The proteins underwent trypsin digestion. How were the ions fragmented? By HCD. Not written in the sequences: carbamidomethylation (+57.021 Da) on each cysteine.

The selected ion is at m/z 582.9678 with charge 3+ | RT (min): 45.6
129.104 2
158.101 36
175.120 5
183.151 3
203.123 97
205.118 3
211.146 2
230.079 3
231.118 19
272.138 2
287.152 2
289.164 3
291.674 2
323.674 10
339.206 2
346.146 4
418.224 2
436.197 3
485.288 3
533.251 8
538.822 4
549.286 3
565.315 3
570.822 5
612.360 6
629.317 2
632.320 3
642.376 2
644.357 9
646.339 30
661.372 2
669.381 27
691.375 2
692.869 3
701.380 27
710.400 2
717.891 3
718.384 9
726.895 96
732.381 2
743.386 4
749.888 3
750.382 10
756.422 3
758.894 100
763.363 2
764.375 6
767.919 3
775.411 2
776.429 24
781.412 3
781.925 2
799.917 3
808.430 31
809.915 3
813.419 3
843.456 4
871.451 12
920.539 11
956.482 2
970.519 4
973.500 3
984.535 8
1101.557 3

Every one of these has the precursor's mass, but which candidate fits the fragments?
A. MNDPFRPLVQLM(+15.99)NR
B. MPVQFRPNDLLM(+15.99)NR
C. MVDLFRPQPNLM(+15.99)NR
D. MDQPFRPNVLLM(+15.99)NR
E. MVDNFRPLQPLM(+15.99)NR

E; MVDNFRPLQPLM(+15.99)NR. b and y ions matched to peaks: 5 for A, 6 for B, 9 for C, 5 for D and 17 for E.

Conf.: near certain, 99%
Fragment annotation: 175.120 is y1; 183.151 is PL-CO internal; 203.123 is a2; 211.146 is PL internal; 230.079 is DN internal; 231.118 is b2; 272.138 is y2-NH3; 289.164 is y2; 291.674 is y5-CH4SO++; 323.674 is y5++; 339.206 is PLQ internal; 346.146 is b3; 418.224 is NFR internal; 436.197 is y3; 485.288 is y4-CH4SO; 533.251 is DNFR internal; 538.822 is y9-CH4SO++; 549.286 is y4; 570.822 is y9++; 612.360 is y10-CH4SO++; 629.317 is y5-NH3; 644.357 is y10++; 646.339 is y5; 669.381 is y11-CH4SO++; 692.869 is y11-NH3++; 701.380 is y11++; 710.400 is y6-CH4SO; 726.895 is y12-CH4SO++; 749.888 is y12-H2O++; 750.382 is y12-NH3++; 758.894 is y12++; 763.363 is b6; 776.429 is y13-CH4SO++; 799.917 is y13-NH3++; 808.430 is y13++; 920.539 is y8-CH4SO; 956.482 is b8-NH3; 973.500 is b8; 984.535 is y8; 1101.557 is b9